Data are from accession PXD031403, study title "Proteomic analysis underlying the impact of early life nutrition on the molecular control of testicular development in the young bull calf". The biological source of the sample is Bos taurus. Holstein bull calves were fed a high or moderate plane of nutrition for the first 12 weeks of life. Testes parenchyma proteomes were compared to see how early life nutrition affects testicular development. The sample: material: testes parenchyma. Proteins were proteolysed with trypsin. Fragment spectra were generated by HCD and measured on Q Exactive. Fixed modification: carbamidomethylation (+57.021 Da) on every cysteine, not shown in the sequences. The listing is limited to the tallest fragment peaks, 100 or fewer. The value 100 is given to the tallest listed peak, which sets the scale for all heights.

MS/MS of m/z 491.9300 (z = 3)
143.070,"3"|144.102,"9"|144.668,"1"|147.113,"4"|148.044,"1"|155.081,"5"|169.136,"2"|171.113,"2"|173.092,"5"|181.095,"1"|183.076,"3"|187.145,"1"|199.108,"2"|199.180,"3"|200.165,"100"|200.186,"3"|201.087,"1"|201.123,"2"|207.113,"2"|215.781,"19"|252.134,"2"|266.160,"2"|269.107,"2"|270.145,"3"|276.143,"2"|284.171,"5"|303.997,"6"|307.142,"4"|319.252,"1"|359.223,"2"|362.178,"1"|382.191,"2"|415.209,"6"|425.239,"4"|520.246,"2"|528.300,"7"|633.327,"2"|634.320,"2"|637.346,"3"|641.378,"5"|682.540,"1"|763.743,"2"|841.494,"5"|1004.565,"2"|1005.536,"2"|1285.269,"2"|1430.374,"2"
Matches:
* EAPTAYSLLIMHK	near certain
PTMs: none | Molecular formula: C67H108N16O19S | Monoisotopic mass: 1472.7697 Da | Precursor error: -1.1 ppm | Bond coverage: 8 of 12 | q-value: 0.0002 | Protein match: Amidophosphoribosyltransferase (PPAT, A0AAA9T338) | Protein positions: 189-201 | Neutral mass: 1472.768 Da | Residues whose order the peaks leave open: E1-A2, P3-A5, S7-L8
Fragment annotation:
147.113,y1
284.171,y2
415.209,y3
528.300,y4
641.378,y5
841.494,y7
1004.565,y8
637.346,y11++
425.239,y11+++
201.087,b2
266.160,y2-H2O
183.076,b2-H2O
173.092,a2
270.145,a3